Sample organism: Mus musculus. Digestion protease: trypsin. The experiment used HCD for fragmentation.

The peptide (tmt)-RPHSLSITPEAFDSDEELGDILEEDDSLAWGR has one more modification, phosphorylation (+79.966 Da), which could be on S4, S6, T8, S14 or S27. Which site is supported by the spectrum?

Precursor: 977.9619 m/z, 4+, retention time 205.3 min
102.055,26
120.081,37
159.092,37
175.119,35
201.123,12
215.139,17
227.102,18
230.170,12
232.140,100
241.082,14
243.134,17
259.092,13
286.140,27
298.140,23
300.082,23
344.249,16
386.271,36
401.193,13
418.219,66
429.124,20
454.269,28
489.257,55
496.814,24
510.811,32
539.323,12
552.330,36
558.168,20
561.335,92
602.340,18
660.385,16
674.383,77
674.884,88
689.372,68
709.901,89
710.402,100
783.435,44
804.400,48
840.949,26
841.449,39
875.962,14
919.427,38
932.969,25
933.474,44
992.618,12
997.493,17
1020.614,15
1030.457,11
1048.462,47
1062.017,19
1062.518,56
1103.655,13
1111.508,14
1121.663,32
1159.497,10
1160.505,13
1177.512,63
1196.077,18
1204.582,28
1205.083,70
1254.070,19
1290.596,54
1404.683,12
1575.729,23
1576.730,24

The assignment to S14 agrees with b8++ at 561.335, b10++ at 674.383 and b11++ at 709.901, while the assignment to T8 does not. Evidence: b8++ at 561.335, b10++ at 674.383 and b11++ at 709.901. Fits S14. Does not fit S6. S14 accounts for b8++ at 561.335, b10++ at 674.383 and b11++ at 709.901, which S4 cannot do. S14 bears the modification, and the peptide is (tmt)-RPHSLSITPEAFDS(ph)DEELGDILEEDDSLAWGR.

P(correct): 99%
Interpreted peaks: 102.055 [immonium E], 120.081 [immonium F], 159.092 [immonium W], 175.119 [y1], 201.123 [internal SL], 215.139 [internal IT], 227.102 [internal PE], 230.170 [cleaved tag], 232.140 [y2], 241.082 [internal EE-H2O], 243.134 [internal EL], 259.092 [internal EE], 286.140 [internal LGD], 298.140 [internal PEA], 386.271 [b1], 401.193 [y3-NH3], 418.219 [y3], 454.269 [b6++], 489.257 [y4], 510.811 [b7++], 552.330 [b8-H2O++], 561.335 [b8++], 602.340 [y5], 674.383 [b10++], 674.884 [b10++ M+1], 689.372 [y6], 709.901 [b11++], 710.402 [b11++ M+1], 783.435 [b12++], 804.400 [y7], 840.949 [b13++], 841.449 [b13++ M+1], 919.427 [y8], 932.969 [b15-H3PO4++], 933.474 [b15-H3PO4++ M+1], 992.618 [a7], 997.493 [b16-H3PO4++], 1020.614 [b7], 1030.457 [y9-H2O], 1048.462 [y9], 1062.017 [b17-H3PO4++], 1103.655 [b8-H2O], 1121.663 [b8], 1159.497 [y10-H2O], 1160.505 [y10-H2O M+1], 1177.512 [y10], 1204.582 [b20-H3PO4++], 1205.083 [b20-H3PO4++ M+1], 1290.596 [y11], 1575.729 [y14], 1576.730 [y14 M+1]